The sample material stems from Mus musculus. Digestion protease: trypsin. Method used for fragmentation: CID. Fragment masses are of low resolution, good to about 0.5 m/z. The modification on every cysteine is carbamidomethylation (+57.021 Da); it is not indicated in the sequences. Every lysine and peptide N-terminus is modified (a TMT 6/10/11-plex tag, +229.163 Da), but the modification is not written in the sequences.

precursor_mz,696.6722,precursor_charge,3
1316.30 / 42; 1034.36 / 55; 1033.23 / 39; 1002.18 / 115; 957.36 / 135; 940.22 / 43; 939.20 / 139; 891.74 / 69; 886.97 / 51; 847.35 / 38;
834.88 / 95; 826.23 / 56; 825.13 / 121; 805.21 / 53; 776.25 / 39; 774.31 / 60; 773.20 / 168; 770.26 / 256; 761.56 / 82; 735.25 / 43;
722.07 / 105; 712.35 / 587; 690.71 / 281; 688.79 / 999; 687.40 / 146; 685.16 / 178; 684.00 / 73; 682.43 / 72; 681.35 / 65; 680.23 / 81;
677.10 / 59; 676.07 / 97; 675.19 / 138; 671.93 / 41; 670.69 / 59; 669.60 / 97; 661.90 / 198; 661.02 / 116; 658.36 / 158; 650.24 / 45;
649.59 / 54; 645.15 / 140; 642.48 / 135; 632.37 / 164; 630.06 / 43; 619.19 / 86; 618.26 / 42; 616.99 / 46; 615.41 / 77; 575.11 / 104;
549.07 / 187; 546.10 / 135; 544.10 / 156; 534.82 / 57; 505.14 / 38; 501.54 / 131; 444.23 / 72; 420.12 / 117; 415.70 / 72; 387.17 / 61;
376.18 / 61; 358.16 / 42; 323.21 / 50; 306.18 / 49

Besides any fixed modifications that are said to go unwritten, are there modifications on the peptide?
Modifications to report: none.

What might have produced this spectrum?
STQVQGGDFNLYENMR (prob. 99%)

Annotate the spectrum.
420.12 y3; 501.54 b8²⁺; 544.10 y8²⁺; 546.10 b3; 549.07 y4; 575.11 b9²⁺; 630.06 y10²⁺; 632.37 b10²⁺; 645.15 b4; 658.36 y11²⁺; 688.79 b11²⁺; 690.71 parent-H2O³⁺; 712.35 y5; 722.07 y12²⁺; 770.26 b12²⁺; 773.20 b5; 774.31 b5 iso1; 825.13 y6; 826.23 y6 iso1; 834.88 b13²⁺; 891.74 b14²⁺; 939.20 y7; 940.22 y7 iso1; 957.36 b15²⁺; 1002.18 b8